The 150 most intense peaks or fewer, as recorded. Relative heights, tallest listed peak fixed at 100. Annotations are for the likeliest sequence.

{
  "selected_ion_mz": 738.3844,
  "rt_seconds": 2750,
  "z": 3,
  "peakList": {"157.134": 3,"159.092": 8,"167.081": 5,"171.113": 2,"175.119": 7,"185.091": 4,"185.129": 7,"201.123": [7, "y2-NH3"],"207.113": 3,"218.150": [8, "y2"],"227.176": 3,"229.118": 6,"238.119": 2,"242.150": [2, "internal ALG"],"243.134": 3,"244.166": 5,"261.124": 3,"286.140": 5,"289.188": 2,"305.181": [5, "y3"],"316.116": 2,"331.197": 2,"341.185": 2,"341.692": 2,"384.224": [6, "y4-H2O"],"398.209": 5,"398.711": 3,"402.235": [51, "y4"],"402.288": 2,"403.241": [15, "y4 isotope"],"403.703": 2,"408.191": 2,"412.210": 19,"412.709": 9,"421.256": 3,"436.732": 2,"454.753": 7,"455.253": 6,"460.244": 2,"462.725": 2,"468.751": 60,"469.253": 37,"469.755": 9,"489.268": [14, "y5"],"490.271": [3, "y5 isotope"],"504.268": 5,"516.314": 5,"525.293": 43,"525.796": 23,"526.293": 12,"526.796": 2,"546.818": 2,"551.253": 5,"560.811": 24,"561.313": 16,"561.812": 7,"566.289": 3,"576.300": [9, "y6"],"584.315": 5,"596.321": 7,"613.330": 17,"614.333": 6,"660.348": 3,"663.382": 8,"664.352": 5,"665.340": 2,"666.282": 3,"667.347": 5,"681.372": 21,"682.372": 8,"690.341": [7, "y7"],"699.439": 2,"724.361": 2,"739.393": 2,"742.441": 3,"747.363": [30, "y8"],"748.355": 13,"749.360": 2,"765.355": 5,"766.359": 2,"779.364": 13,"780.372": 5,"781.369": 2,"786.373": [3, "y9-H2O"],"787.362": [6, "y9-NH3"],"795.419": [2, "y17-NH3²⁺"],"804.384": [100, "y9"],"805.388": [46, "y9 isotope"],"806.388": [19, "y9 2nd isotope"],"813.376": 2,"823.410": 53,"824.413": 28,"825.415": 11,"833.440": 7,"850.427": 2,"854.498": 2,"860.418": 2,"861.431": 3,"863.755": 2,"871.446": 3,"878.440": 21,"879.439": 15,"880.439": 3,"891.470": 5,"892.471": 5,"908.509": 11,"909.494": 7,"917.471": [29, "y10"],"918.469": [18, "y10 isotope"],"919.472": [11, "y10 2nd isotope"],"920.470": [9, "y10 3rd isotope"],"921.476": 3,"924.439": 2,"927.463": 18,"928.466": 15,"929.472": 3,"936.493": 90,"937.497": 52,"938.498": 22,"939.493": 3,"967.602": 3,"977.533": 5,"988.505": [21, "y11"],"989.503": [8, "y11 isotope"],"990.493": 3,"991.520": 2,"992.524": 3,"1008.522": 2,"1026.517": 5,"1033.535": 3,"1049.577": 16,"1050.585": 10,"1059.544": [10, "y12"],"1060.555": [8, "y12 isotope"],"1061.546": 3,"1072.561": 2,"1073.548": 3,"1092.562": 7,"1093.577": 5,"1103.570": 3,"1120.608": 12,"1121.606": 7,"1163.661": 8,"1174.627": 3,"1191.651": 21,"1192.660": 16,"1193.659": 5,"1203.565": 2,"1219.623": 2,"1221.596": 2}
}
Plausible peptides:
- (cam)-MRYVASYLLAALGGNSSPSAK (prob. 55%)
- M(cam)RYVASYLLAALGGNSSPSAK (prob. 10%)

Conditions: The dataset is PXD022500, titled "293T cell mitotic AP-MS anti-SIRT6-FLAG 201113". Species of origin: Homo sapiens. Recorded for this sample: strain: HEK293T; material: cells; treatment: paclitaxel (mitotic arrest); time: mitosis; medium: DMEM with 10% fetal bovine serum; extract: anti-FLAG immunoprecipitation, in-gel digest. Enzyme used for proteolysis: trypsin. Measured on Q Exactive HF (HCD).